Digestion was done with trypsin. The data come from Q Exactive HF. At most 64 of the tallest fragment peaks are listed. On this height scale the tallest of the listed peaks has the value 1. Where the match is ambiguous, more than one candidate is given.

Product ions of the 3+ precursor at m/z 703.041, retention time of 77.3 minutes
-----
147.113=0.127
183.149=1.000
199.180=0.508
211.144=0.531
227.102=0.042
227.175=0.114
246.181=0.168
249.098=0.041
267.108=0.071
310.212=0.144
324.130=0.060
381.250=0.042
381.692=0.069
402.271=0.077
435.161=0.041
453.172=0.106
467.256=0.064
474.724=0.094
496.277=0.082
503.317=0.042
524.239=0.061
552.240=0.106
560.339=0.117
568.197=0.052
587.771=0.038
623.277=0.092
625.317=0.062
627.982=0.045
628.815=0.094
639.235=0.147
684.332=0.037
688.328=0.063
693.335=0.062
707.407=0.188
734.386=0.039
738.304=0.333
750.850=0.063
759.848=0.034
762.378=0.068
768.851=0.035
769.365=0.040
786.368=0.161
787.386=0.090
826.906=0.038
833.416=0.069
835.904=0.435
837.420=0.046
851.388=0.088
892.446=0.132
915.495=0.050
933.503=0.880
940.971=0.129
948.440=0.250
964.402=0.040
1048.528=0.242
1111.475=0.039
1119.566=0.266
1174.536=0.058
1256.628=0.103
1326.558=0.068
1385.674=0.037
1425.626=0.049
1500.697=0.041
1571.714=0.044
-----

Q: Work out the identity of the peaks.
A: {"147.11": "y1 +K", "246.18": "y2 +V", "402.27": "y4 +GV", "503.32": "y5 +T", "560.34": "y6 +G", "707.41": "y7 +F", "933.50": "y9 +PE", "467.26": "y9++", "1048.53": "y10 +D", "1119.57": "y11 +A", "1256.63": "y12 +H", "628.82": "y12++", "1385.67": "y13 +E", "693.34": "y13++", "1500.70": "y14 +D", "750.85": "y14++", "786.37": "y15++ +A", "835.90": "y16++ +V", "892.45": "y17++ +I", "940.97": "y18++ +P", "227.18": "b2 +LI", "915.50": "y9-H2O", "684.33": "y13-H2O++", "826.91": "y16-H2O++", "199.18": "a2", "183.15": "internal IP-CO", "211.14": "internal IP", "227.10": "internal PE", "249.10": "internal EH-H2O", "267.11": "internal EH", "310.21": "internal PIV", "324.13": "internal HAD", "381.25": "internal PIVA", "453.17": "internal ADEH", "496.28": "internal PIVAD", "625.32": "internal PIVADE"}

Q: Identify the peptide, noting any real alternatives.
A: LIPIVADEHADPEFGTGVVK
Confidence: almost certain, 99%
Alternative assignments: none in contention

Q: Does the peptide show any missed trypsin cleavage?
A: No missed sites.

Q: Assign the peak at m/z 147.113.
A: m/z 147.113, ion y1, the last residue (K), charge 1+.